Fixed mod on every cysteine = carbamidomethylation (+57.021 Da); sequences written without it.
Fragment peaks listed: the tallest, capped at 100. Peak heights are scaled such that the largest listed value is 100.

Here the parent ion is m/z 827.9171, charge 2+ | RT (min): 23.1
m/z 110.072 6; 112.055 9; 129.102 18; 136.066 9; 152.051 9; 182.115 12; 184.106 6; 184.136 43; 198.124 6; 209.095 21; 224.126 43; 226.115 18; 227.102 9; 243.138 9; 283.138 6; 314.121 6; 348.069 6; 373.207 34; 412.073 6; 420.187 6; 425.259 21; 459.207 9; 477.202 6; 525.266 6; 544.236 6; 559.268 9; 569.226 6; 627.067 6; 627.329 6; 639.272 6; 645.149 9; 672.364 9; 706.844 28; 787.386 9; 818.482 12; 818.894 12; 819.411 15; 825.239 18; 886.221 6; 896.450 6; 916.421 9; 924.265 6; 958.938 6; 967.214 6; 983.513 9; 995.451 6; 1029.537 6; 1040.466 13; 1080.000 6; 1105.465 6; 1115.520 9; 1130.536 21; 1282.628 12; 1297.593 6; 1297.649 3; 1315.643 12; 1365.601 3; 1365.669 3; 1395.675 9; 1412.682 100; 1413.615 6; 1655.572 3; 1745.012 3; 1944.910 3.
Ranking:
1) NKPNATIEDLGEPEK [almost certain]
Molecular formula: C70H115N19O27
Monoisotopic mass: 1653.8210 Da
Error: -0.8 ppm
Matched intensity: 52%
Cleavages seen: 9 of 14
Species: Arabidopsis thaliana
Precursor neutral mass: 1653.820 Da
Order not fixed by the main ion series: N1-K2, N4-A5, G11-E12, P13-K15
Peak annotations: {"y(1)-H2O": 129.102, "int(EP-H2O)": 209.095, "b(2)-NH3": 226.115, "int(EP)": 227.102, "b(2)": 243.138, "int(PNA)": 283.138, "y(3)": 373.207, "int(TIED)": 459.207, "b(5)": 525.266, "y(5)": 559.268, "y(6)": 672.364, "y(13)++": 706.844, "y(7)": 787.386, "precursor-H2O++": 818.894, "precursor-NH3++": 819.411, "y(8)": 916.421, "b(9)": 983.513, "y(9)": 1029.537, "y(10)": 1130.536, "b(12)": 1282.628, "y(12)-H2O": 1297.649, "y(12)": 1315.643, "y(13)-NH3": 1395.675, "y(13)": 1412.682}

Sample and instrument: The sample under study is from Arabidopsis thaliana. Enzyme: trypsin. Acquisition was done on TripleTOF 5600.